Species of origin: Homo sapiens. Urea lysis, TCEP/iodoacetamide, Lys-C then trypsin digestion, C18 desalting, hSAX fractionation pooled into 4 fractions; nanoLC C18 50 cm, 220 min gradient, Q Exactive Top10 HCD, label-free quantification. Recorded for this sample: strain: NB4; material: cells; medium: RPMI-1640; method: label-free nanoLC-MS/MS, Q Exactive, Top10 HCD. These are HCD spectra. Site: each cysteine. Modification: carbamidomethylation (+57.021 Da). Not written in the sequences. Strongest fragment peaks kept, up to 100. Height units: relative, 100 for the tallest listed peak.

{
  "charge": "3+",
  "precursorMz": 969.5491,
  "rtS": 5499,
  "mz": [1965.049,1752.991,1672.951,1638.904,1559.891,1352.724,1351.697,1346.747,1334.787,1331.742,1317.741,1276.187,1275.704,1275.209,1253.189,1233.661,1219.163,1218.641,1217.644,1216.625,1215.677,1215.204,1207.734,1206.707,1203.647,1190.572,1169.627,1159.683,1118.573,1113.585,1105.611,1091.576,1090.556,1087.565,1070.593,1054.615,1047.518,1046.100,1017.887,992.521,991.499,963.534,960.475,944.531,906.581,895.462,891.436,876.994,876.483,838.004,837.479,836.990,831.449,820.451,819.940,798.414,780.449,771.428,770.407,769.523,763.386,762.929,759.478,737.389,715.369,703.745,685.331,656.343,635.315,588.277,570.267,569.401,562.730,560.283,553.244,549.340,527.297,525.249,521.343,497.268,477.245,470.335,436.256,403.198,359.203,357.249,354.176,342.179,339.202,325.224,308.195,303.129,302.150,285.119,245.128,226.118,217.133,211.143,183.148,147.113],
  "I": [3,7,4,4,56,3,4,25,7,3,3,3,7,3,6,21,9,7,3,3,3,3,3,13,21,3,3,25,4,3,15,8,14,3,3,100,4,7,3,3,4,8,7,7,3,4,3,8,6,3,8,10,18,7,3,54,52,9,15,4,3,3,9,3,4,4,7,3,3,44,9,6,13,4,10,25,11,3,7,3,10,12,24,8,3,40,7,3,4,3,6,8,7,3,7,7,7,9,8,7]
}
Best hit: PFGTGQPLPPLQIPQQTAQHSIVLPLK via the M+1 peak
Certainty: very likely
Mods: none
Theoretical neutral mass: 2904.6225 Da
Intensity explained: 67%
Bonds covered: 19 of 26
Source protein: Protein transport protein Sec31A (SEC31A, O94979)
Residues: 358-384
Order taken from the database: P1-F2, G5-Q6, P14-Q15, T17-Q19, S21-I22, P25-L26
Explained peaks: y1+ (147.11); PL-CO internal (183.15); PL internal (211.14); a2+ (217.13); QP internal (226.12); b2+ (245.13); b3+ (302.15); PLP internal (308.20); QPL internal (339.20); PQQ internal (354.18); y3+ (357.25); b4+ (403.20); QPLP internal (436.26); y4+ (470.34); PPLQI internal (549.34); a6+ (560.28); y5+ (569.40); b6-H2O+ (570.27); b6+ (588.28); b7+ (685.33); y7+ (769.52); y14++ (780.45); b8+ (798.41); y15++ (836.99); b9+ (895.46); y8+ (906.58); precursor-NH3+++ (963.53); b10+ (992.52); y19-NH3++ (1046.10); y19++ (1054.62); b11+ (1105.61); y21++ (1159.68); y11+ (1206.71); y22-NH3++ (1215.20); b12-NH3+ (1216.63); b12+ (1233.66); b24++ (1275.21); b24++ M+1 (1275.70); y12-NH3+ (1317.74); y12+ (1334.79); b13+ (1346.75); y14+ (1559.89)